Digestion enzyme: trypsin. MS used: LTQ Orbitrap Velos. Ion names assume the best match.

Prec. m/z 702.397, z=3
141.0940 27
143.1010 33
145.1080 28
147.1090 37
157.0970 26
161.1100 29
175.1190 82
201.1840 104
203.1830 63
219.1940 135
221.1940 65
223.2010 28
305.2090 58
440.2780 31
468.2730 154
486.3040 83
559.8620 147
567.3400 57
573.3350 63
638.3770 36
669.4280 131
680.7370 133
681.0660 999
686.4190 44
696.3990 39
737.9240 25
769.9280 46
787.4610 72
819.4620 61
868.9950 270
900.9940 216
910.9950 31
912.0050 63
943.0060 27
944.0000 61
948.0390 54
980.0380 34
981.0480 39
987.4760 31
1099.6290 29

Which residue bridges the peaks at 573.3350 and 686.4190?
Measured gap 113.0840 versus residue mass 113.0841: a match to leucine or isoleucine (L/I).

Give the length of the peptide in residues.
13 residues.

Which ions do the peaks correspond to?
m/z 175.12: y1+
m/z 440.28: a1+
m/z 468.27: b1+
m/z 486.30: y4+
m/z 559.86: y7++
m/z 567.34: b2+
m/z 573.34: y5+
m/z 638.38: b3+
m/z 681.07: precursor-CH4SO+++
m/z 686.42: y6+
m/z 696.40: precursor-H2O+++
m/z 737.92: y11-CH4SO++
m/z 769.93: y11++
m/z 787.46: y12-CH4SO++
m/z 819.46: y12++
m/z 987.48: b6+

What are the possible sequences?
[iTRAQ8plex]-YVASM[Oxidation]DK[iTRAQ8plex]LSPITR
Chance of being right: 99%
Runners-up: none

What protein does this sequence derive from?
ATP synthase subunit O, mitochondrial (PTTT1_LOCUS46706, A0A8J9SHL9), residues 103 to 115.

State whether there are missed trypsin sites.
The number of missed sites is 1: after K7.

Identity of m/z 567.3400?
That peak, m/z 567.3400, is b2+: the first 2 residues (YV), charge 1+.